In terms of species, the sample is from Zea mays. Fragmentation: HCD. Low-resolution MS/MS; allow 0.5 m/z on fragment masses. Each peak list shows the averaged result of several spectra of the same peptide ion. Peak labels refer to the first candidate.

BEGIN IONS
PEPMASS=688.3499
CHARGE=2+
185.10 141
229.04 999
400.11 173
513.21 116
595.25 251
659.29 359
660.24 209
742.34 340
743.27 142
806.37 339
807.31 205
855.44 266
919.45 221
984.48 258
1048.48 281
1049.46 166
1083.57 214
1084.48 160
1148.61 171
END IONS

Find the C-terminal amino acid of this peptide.
K, that is, lysine.

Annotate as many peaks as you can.
  229.04 b(2)
  659.29 y(5)
  806.37 y(6)
  807.31 y(6)+i
  919.45 y(7)
  1048.48 y(8)
  1049.46 y(8)+i

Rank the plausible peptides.
EVVELFHDM(+15.99)LK, probability 0.99